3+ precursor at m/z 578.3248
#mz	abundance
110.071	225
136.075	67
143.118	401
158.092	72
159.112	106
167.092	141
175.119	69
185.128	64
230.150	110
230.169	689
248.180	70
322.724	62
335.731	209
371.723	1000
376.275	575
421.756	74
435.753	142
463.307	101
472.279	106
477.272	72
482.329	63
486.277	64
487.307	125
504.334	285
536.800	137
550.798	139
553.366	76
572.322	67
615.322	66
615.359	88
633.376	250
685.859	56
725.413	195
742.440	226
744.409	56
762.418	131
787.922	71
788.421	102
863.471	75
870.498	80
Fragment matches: 185.128 [int LA] | 230.169 [intact tag] | 371.723 [b5++] | 376.275 [y1] | 435.753 [b6++] | 477.272 [b7-H2O++] | 482.329 [b2-NH3] | 486.277 [b7++] | 487.307 [y2-NH3] | 504.334 [y2] | 550.798 [b8++] | 553.366 [b3-NH3] | 572.322 [p-H2O+++] | 615.322 [b9++] | 633.376 [y3] | 725.413 [b5-NH3] | 742.440 [b5] | 744.409 [y4-H2O] | 762.418 [y4] | 863.471 [y5] | 870.498 [b6]
First choice: [TMT6plex]-RLAGDQTEEQK[TMT6plex]
Confidence: 99%
Modified residues: a TMT 6/10/11-plex tag on the N-terminus and a TMT 6/10/11-plex tag on K11; Calculated mass: 1731.9521 Da; Error: +0.3 ppm; Bonds covered: 6 of 10; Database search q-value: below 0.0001; Protein: Coatomer subunit beta (betaCOP, P45437); Position in protein: 491-501; Organism: Drosophila melanogaster; Residues whose order the peaks leave open: R1-D5

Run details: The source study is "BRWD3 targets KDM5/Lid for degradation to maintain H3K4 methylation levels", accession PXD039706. Sample organism: Drosophila melanogaster. Sample conditions: material: embryos; time: 18-24 h after egg laying; extract: anti-HA immunoprecipitation; mixed conditions: BRWD3-HA IP and Oregon-R control IP, 3 replicates each. enzyme=trypsin. Acquired on Orbitrap Fusion with HCD.